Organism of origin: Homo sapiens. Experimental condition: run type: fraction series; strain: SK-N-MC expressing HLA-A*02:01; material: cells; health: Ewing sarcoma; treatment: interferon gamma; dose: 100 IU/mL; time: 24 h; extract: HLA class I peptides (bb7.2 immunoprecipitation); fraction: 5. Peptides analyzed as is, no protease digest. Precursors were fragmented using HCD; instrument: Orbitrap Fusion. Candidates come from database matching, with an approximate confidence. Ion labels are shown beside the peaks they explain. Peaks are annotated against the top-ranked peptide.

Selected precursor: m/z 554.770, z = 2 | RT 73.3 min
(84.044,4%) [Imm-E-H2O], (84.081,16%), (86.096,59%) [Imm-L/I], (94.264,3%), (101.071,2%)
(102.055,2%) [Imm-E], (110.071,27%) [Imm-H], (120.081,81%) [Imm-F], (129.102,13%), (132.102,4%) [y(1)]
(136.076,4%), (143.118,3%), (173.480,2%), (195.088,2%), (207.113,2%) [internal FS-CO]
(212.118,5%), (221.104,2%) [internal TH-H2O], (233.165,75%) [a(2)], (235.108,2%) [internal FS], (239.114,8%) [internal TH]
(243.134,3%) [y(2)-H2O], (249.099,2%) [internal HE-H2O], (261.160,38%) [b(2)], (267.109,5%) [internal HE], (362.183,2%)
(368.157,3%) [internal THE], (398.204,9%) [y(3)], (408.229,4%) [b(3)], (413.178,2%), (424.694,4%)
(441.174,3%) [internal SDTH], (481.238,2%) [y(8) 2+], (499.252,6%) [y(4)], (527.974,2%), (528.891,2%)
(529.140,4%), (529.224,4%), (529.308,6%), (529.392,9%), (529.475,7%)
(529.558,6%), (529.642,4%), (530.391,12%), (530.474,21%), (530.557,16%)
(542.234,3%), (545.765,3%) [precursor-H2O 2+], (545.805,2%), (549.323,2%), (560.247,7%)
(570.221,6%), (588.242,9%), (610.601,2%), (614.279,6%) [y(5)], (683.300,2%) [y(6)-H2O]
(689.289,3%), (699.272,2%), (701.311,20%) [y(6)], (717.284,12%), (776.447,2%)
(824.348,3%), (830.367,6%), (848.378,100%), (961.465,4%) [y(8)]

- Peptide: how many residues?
  The peptide is 9 residues long.

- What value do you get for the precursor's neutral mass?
  The neutral mass is 1107.525 Da, from (m/z − 1.00728) × 2.

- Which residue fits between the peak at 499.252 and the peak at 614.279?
  Measured gap 115.027 versus residue mass 115.027: a match to aspartate (D).

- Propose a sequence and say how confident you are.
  {"FIFSDTHEL": "near certain, 99%"}